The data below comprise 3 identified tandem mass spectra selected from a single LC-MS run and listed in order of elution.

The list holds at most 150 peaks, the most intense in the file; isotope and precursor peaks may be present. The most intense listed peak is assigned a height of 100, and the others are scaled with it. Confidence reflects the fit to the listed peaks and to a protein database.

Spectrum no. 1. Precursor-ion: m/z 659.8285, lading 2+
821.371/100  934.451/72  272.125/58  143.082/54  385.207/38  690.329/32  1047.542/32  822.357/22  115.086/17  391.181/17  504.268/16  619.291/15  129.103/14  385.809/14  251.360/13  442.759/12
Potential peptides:
  AAELIMADIEDK (prob. 99%)
Explained intensity: 88% | Species: Eubacterium maltosivorans
Peak annotations: 115.086 [a2], 129.103 [y1-H2O], 143.082 [b2], 272.125 [b3], 385.207 [b4], 391.181 [y3], 504.268 [y4], 619.291 [y5], 690.329 [y6], 821.371 [y7], 934.451 [y8], 1047.542 [y9]

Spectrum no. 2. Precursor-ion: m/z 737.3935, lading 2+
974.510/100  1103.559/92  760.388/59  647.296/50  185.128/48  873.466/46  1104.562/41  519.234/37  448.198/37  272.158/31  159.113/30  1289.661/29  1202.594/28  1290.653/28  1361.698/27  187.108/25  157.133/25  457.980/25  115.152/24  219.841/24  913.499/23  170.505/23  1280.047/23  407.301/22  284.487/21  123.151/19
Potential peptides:
  IASVETLIQAGEDK (prob. 99%)
Explained intensity: 69% | Species: Eubacterium maltosivorans
Peak annotations: 157.133 [a2], 159.113 [internal SV-CO], 185.128 [b2], 187.108 [internal SV], 272.158 [b3], 448.198 [y4], 519.234 [y5], 647.296 [y6], 760.388 [y7], 873.466 [y8], 974.510 [y9], 1103.559 [y10], 1104.562 [y10 M+1], 1289.661 [y12]

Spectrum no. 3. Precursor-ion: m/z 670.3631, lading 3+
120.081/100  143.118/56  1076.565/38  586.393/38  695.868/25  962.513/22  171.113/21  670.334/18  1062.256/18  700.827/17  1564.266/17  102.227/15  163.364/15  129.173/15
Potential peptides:
  GLFTTVTNVNFNDPTIKK (prob. 90%)
Explained intensity: 72% | Species: Eubacterium maltosivorans
Peak annotations: 120.081 [Imm-F], 143.118 [a2], 171.113 [b2], 586.393 [y5], 695.868 [y12^2], 962.513 [y8], 1076.565 [y9]

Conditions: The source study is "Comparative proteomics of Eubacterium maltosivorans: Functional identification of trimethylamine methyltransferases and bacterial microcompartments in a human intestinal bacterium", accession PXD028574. The sample was prepared from Eubacterium maltosivorans. Eubacterium maltosivorans, a human gut bacterium, was grown on different quaternary amines (carnitine, choline, betaine) and a further condition to identify proteins such as trimethylamine methyltransferases and bacterial microcompartment proteins involved in their degradation. Each condition was done in two biological replicates and analysed by shotgun proteomics. Peptides were generated by digestion with trypsin. How were the spectra acquired? On Orbitrap Exploris 480, using HCD.